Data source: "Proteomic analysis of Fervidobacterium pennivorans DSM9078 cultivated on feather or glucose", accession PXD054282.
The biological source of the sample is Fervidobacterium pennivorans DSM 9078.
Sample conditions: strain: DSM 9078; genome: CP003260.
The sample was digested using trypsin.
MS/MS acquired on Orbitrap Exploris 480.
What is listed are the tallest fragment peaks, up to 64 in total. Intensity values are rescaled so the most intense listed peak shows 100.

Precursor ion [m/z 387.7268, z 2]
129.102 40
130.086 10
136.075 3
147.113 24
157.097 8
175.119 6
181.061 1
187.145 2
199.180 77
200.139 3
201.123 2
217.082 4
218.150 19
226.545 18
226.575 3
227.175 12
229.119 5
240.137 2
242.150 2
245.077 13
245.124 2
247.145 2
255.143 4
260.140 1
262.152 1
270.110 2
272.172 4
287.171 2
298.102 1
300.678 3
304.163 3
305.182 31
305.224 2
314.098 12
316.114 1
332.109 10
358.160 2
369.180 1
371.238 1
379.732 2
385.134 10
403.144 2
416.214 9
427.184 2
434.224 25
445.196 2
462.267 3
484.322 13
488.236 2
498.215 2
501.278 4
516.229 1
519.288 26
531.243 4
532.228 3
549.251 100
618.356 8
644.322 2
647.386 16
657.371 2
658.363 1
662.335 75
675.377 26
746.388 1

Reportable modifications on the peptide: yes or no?
No, none.

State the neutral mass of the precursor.
By the relation M = (m/z − 1.00728) × 2, M is 773.439 Da.

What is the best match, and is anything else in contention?
VGVGTVSR (secure, 99%)

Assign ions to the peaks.
175.119 y1 +R | 262.152 y2 +S | 462.267 y4 +TV | 519.288 y5 +G | 618.356 y6 +V | 675.377 y7 +G | 157.097 b2 +VG | 245.124 y2-NH3 | 501.278 y5-H2O | 300.678 y6-H2O++ | 657.371 y7-H2O | 129.102 a2

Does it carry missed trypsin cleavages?
No missed cleavages.

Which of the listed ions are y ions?
y1, y2, y4, y5, y6 and y7.

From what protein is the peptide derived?
Transcriptional regulator (Ferpe_1811, H9UEC1), residues 22 to 29.